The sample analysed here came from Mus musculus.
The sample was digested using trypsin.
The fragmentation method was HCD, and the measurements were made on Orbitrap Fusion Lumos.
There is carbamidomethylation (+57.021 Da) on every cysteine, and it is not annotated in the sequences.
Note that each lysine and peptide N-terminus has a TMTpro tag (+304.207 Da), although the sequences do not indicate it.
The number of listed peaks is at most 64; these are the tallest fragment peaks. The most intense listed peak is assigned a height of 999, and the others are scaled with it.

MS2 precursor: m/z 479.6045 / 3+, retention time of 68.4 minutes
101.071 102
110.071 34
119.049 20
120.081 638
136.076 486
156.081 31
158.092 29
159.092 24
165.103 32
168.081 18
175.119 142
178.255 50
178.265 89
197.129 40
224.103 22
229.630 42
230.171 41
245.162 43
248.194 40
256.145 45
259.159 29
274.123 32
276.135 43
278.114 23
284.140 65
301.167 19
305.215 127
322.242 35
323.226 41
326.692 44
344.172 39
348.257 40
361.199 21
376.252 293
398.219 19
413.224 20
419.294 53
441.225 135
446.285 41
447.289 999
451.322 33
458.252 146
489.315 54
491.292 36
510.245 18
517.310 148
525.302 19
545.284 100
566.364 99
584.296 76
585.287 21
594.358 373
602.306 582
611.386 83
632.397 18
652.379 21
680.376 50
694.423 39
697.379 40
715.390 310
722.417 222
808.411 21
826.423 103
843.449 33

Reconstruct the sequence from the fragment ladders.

For the precursor at m/z 479.6045 in charge state 3+, the neutral mass is 1435.792 Da.

y ions in order from the C-terminus, measured from water plus a proton (19.018):
y1 175.119: +156.101 = R
y2 361.199: +186.080 = W
y3 458.252: +97.053 = P
y4 545.284: +87.032 = S
y5 602.306: +57.022 = G
y6 715.390: +113.084 = L/I
y7 843.449: +128.059 = Q
Subtract the last y ion from the whole peptide (MH+): 593.35 = an unread stretch

b ions, from the N-terminus, starting at a proton (1.007):
b1 376.252: +375.245 = A with the terminal +304.21
b2 447.289: +71.037 = A
b3 594.358: +147.069 = F
b4 722.417: +128.059 = Q

Peptide match AAFQLGSPWR; calc. mass 1435.790 Da. These steps cannot tell L from I.

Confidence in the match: 99%
Peaks accounted for: {"b2": 447.289, "immonium F": 120.081, "y5": 602.306, "b3": 594.358, "y6": 715.390, "b1": 376.252, "b4": 722.417, "y3": 458.252, "y1": 175.119, "y3-NH3": 441.225, "whole tag": 305.215, "y7-NH3": 826.423, "immonium Q": 101.071, "y4": 545.284, "a3": 566.364, "y5-H2O": 584.296, "internal-PW": 284.140, "a2": 419.294, "internal-PW-CO": 256.145, "internal-FQ": 276.135, "y3++": 229.630, "a1": 348.257, "y6-H2O": 697.379, "a4": 694.423, "y2-NH3": 344.172, "y7": 843.449, "y1-NH3": 158.092, "immonium W": 159.092, "y2": 361.199, "y7-H2O++": 413.224}